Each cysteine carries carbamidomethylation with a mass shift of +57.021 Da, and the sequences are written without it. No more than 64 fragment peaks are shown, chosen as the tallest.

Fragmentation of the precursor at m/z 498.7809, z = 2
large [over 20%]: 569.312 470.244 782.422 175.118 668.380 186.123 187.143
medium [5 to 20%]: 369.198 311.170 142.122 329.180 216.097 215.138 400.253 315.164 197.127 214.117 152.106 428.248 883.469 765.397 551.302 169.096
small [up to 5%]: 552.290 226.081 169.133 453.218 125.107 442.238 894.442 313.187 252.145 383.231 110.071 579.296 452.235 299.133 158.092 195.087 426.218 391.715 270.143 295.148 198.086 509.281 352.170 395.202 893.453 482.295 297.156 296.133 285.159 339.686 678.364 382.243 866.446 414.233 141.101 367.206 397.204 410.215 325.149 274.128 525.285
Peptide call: LTNVVTGHR (prob. 99%)
Elemental formula: C42H73N15O13; Theoretical neutral mass: 995.5512 Da; Error: -4.0 ppm; Matched intensity: 85%; Backbone bonds with an ion: 7 of 8; Species: Homo sapiens; Observed mass: 995.547 Da
Peak labels: 110.07 imm(H), 158.09 y1-NH3, 175.12 y1, 186.12 internal-NV-CO, 187.14 a2, 195.09 internal-GH, 197.13 b2-H2O, 198.09 internal-TN-H2O, 214.12 internal-NV, 215.14 b2, 216.10 internal-TN, 285.16 y5++, 295.15 y2-NH3, 296.13 internal-TGH, 297.16 internal-TNV-H2O, 311.17 b3-H2O, 313.19 internal-NVV, 315.16 internal-TNV, 329.18 b3, 352.17 y3-NH3, 369.20 y3, 391.72 y7++, 395.20 internal-VTGH, 400.25 a4, 414.23 internal-TNVV, 428.25 b4, 442.24 y8++, 452.24 y4-H2O, 453.22 y4-NH3, 470.24 y4, 551.30 y5-H2O, 552.29 y5-NH3, 569.31 y5, 668.38 y6, 765.40 y7-NH3, 782.42 y7, 866.45 y8-NH3, 883.47 y8

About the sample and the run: The sample is from Homo sapiens. MS2 fragmentation method: HCD.